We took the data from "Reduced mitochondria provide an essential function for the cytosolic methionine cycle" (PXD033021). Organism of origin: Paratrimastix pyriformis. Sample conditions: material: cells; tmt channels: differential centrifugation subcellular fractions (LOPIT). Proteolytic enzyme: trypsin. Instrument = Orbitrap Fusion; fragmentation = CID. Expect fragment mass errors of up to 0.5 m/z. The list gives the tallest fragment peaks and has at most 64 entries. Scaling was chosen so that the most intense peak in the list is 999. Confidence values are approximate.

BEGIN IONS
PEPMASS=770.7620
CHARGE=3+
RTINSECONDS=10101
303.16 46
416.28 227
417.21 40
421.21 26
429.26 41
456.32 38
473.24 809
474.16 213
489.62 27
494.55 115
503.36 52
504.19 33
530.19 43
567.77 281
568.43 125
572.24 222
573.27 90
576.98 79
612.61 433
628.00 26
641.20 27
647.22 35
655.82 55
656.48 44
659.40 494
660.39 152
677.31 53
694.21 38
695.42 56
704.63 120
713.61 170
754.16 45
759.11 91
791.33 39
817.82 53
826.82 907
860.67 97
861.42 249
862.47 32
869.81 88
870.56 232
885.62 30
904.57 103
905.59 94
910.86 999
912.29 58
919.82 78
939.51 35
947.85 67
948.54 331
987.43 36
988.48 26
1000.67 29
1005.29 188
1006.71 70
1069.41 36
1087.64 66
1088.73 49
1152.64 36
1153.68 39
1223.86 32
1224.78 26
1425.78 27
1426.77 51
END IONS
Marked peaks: b(17)-H2O^2 = 910.86; b(15)^2 = 826.82; y(4) = 473.24; y(6) = 659.40; b(11)^2 = 612.61; b(10)-H2O^2 = 567.77; b(16)-H2O^2 or b(16)-NH3^2 = 861.42; y(3) = 416.28; y(5) = 572.24; y(4) M+1 = 474.16; b(13)^2 = 713.61; y(6) M+1 = 660.39; b(8) = 904.57; y(5) M+1 = 573.27; b(16)^2 = 869.81; b(10)^2 = 576.98; y(10) = 1087.64; b(12)^2 = 655.82; b(5) = 677.31; y(10) M+1 = 1088.73; y(2) = 303.16; b(4) = 530.19; b(3) = 429.26; y(3) M+1 = 417.21; b(7) = 791.33; y(4)-NH3 = 456.32; b(9)-H2O = 987.43; b(10) = 1152.64; y(8) = 885.62; y(9) = 1000.67; b(13) = 1425.78; b(9)-H2O M+1 = 988.48
Putative peptide: (+229.16)-AGATFGGLTFASDLLSVGLQR
Match confidence: very high, 99%
Calculated mass: 2309.2582 Da; Error: +2.6 ppm; Bond coverage: 14 of 20; Protein: Mitochondrial import inner membrane translocase subunit TIM22 (PAPYR_9, M4QSK9); Neutral mass: 2309.264 Da; Order taken from the database: A1-A3, T9-F10, Q20-R21